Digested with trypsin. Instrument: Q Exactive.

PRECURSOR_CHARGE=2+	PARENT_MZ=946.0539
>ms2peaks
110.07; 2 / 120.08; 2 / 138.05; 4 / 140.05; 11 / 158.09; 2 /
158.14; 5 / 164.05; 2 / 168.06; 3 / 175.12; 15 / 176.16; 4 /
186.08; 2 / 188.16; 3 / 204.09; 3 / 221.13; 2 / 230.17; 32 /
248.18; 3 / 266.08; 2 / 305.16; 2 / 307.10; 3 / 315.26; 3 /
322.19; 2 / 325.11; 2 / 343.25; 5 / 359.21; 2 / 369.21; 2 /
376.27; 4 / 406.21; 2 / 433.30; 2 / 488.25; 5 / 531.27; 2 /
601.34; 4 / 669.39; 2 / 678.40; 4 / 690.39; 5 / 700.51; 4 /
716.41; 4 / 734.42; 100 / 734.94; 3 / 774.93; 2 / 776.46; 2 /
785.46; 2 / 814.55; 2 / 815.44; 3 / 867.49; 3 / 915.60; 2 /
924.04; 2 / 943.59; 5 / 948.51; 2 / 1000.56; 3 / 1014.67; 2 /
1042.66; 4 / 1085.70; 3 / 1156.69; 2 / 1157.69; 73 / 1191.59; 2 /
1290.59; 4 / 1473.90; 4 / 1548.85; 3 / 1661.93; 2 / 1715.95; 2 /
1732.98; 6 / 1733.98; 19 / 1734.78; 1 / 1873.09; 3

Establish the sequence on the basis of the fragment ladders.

Precursor: m/z 946.0539; charge: 2+; neutral mass: 1890.093 Da.

The y ions, taken from the C-terminus, build up from water plus a proton (19.018):
y1 175.12: +156.10 = R
y2 322.19: +147.07 = F
y? 734.42: +412.23 = a gap, left open
y? 948.51: +214.09 = a gap consistent with D + V
y? 1191.59: +243.08 = a gap consistent with D + Q, or E + N
y? 1548.85: +357.26 = K(+229.16)
The last y ion falls 342.25 short of MH+, which corresponds to L/I with the terminal +229.16

b series | from N-terminus | start H+ (1.007):
b1 343.25: +342.24 = L/I with the terminal +229.16
b2 700.51: +357.26 = K(+229.16)
b3 814.55: +114.04 = N
b4 943.59: +129.04 = E
b5 1042.66: +99.07 = V
b6 1157.69: +115.03 = D

Combined: [TMT6plex]-LK[TMT6plex]NEVD<412.23>FR. These steps give only the mass of each gap. L is written for L/I.

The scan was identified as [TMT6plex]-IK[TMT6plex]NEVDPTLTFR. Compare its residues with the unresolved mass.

Gap 412.23 -> PTLT (412.232)
Its calculated mass is 1890.098 Da, and the precursor gives 1890.093.

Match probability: 99%
Peak labels: 175.12 is y1 | 322.19 is y2 | 734.42 is y6 | 948.51 is y8 | 1191.59 is y10 | 1548.85 is y11 | 774.93 is y11^2+ | 343.25 is b1 | 700.51 is b2 | 814.55 is b3 | 943.59 is b4 | 1042.66 is b5 | 1157.69 is b6 | 678.40 is b8^2+ | 734.94 is b9^2+ | 785.46 is b10^2+ | 158.09 is y1-17 | 305.16 is y2-17 | 406.21 is y3-17 | 716.41 is y6-18 | 669.39 is b8-18^2+ | 776.46 is b10-18^2+ | 315.26 is a1 | 915.60 is a4 | 1014.67 is a5 | 120.08 is imm F | 230.17 is cleaved tag